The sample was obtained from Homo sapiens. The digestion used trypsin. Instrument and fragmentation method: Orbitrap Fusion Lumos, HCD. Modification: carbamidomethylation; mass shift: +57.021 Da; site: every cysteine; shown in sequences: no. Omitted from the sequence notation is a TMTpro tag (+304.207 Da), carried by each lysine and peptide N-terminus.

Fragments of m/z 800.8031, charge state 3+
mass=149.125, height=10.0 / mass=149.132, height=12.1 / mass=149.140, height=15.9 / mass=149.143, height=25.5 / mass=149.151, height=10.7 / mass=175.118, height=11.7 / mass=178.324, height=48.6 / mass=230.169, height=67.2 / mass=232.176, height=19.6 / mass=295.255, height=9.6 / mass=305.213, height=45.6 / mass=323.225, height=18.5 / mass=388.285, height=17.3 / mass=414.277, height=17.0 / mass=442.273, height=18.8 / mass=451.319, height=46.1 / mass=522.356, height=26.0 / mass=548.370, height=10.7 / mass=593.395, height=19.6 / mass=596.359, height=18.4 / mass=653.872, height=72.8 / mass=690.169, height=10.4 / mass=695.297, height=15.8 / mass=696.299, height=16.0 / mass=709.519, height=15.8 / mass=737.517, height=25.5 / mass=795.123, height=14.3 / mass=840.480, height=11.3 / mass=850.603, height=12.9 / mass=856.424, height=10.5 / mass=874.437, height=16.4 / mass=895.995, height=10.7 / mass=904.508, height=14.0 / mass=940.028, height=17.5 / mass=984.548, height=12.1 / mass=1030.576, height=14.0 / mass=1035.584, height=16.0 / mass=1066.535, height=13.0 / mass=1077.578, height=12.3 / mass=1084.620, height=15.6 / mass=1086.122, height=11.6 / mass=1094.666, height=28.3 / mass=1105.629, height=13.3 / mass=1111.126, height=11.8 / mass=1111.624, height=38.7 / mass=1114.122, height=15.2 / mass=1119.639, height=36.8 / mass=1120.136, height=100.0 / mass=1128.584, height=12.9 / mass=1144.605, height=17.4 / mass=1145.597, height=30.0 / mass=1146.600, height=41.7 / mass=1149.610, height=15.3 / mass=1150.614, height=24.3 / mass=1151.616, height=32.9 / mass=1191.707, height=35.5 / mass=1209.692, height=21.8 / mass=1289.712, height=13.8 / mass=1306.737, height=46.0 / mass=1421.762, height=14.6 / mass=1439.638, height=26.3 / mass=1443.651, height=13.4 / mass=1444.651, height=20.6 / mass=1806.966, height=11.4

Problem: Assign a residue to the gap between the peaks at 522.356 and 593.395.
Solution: The residue matching the gap of 71.039 is alanine (A), residue mass 71.037.

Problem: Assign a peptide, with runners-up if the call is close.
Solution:
1. KLEDDRNSLQAAK - confident, 98%

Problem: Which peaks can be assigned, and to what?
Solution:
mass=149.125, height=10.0 [none] / mass=149.132, height=12.1 [none] / mass=149.140, height=15.9 [none] / mass=149.143, height=25.5 [none] / mass=149.151, height=10.7 [none] / mass=175.118, height=11.7 [none] / mass=178.324, height=48.6 [none] / mass=230.169, height=67.2 [none] / mass=232.176, height=19.6 [none] / mass=295.255, height=9.6 [none] / mass=305.213, height=45.6 [intact tag] / mass=323.225, height=18.5 [none] / mass=388.285, height=17.3 [none] / mass=414.277, height=17.0 [none] / mass=442.273, height=18.8 [none] / mass=451.319, height=46.1 [y1] / mass=522.356, height=26.0 [y2] / mass=548.370, height=10.7 [none] / mass=593.395, height=19.6 [y3] / mass=596.359, height=18.4 [y8++] / mass=653.872, height=72.8 [y9++] / mass=690.169, height=10.4 [none] / mass=695.297, height=15.8 [none] / mass=696.299, height=16.0 [none] / mass=709.519, height=15.8 [a1] / mass=737.517, height=25.5 [b1] / mass=795.123, height=14.3 [precursor-NH3+++] / mass=840.480, height=11.3 [b9++] / mass=850.603, height=12.9 [b2] / mass=856.424, height=10.5 [none] / mass=874.437, height=16.4 [none] / mass=895.995, height=10.7 [b10-NH3++] / mass=904.508, height=14.0 [b10++] / mass=940.028, height=17.5 [b11++] / mass=984.548, height=12.1 [none] / mass=1030.576, height=14.0 [none] / mass=1035.584, height=16.0 [none] / mass=1066.535, height=13.0 [none] / mass=1077.578, height=12.3 [none] / mass=1084.620, height=15.6 [none] / mass=1086.122, height=11.6 [none] / mass=1094.666, height=28.3 [b4] / mass=1105.629, height=13.3 [none] / mass=1111.126, height=11.8 [none] / mass=1111.624, height=38.7 [none] / mass=1114.122, height=15.2 [none] / mass=1119.639, height=36.8 [none] / mass=1120.136, height=100.0 [none] / mass=1128.584, height=12.9 [none] / mass=1144.605, height=17.4 [none] / mass=1145.597, height=30.0 [none] / mass=1146.600, height=41.7 [none] / mass=1149.610, height=15.3 [none] / mass=1150.614, height=24.3 [none] / mass=1151.616, height=32.9 [none] / mass=1191.707, height=35.5 [y8] / mass=1209.692, height=21.8 [b5] / mass=1289.712, height=13.8 [y9-NH3] / mass=1306.737, height=46.0 [y9] / mass=1421.762, height=14.6 [y10] / mass=1439.638, height=26.3 [none] / mass=1443.651, height=13.4 [none] / mass=1444.651, height=20.6 [none] / mass=1806.966, height=11.4 [none]

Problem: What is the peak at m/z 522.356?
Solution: m/z 522.356 corresponds to y2, i.e. the last 2 residues (AK), charge 1+.

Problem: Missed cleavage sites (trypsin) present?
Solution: 2, namely after K1 and R6.